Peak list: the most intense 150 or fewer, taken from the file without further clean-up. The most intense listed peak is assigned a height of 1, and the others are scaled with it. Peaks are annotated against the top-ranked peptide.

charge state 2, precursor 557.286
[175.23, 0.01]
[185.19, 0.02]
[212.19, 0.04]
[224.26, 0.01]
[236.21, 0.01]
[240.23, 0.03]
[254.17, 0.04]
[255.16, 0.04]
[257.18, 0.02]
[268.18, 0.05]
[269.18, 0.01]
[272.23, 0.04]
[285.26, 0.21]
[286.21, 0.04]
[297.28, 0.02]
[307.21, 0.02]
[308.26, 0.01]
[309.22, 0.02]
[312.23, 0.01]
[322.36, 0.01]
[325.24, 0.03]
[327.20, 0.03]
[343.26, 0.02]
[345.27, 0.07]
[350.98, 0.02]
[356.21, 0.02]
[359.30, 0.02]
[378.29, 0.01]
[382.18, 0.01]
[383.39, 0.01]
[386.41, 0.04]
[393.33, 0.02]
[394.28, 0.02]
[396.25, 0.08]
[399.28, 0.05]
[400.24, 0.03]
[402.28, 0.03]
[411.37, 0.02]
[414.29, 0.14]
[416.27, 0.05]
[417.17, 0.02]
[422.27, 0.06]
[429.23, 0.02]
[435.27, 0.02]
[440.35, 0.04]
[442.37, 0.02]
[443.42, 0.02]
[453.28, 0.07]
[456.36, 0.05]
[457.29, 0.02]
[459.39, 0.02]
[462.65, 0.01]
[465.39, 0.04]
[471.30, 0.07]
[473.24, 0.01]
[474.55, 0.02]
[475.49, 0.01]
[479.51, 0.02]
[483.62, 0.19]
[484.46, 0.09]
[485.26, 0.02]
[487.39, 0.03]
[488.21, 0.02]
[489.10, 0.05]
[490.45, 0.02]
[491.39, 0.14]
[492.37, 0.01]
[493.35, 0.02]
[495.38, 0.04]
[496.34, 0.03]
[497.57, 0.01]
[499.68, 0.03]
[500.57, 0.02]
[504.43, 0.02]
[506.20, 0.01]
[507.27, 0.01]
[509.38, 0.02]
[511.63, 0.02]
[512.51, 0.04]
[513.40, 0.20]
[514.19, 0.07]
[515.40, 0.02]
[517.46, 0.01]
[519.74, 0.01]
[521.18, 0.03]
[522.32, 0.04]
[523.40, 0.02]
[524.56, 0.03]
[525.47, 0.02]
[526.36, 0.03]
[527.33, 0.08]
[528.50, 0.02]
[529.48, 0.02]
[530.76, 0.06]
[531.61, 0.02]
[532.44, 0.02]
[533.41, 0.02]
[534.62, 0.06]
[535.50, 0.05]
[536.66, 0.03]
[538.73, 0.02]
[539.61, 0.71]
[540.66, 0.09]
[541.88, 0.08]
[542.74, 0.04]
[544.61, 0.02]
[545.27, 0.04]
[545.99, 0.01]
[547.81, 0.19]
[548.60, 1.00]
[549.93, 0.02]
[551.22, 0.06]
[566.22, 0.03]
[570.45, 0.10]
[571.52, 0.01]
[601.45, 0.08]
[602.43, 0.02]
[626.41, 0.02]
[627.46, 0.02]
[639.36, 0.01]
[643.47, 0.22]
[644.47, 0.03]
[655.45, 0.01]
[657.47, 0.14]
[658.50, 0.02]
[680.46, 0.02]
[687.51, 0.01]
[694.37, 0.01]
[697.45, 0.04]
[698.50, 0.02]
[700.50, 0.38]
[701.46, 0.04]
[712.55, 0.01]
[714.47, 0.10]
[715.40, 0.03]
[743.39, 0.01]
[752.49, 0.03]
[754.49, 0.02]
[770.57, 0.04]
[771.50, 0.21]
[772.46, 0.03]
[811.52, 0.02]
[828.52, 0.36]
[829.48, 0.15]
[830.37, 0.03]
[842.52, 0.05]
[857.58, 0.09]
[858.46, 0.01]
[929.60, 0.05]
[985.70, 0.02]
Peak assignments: b3-H2O at 254.17 | b3 at 272.23 | b4-H2O at 325.24 | b4 at 343.26 | y3 at 345.27 | b5-H2O at 396.25 | y4 at 402.28 | b5 at 414.29 | b6-H2O at 453.28 | y5 at 459.39 | b6 at 471.30 | precursor-H2O++ at 548.60 | y7-NH3 at 626.41 | y7 at 643.47 | y7 isotope at 644.47 | y8 at 700.50 | y8 isotope at 701.46 | y9 at 771.50 | y9 isotope at 772.46 | y10 at 842.52 | y11 at 929.60
Proposed peptide: SPSAAGPSGGGLR
Posterior probability: 0.99
Modified residues: none | Bond coverage: 8 of 12 | Protein's organism: Mus musculus | Order taken from the database: S1-P2, P7-S8, G11-R13

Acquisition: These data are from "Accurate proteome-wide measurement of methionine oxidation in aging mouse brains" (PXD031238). Species: Mus musculus. Recorded for this sample: strain: C57BL/6; material: brain cortex. enzyme=trypsin. Instrument used: Orbitrap Fusion Lumos. Fragmentation used: CID. The fragment scans are low resolution (about ±0.5 m/z).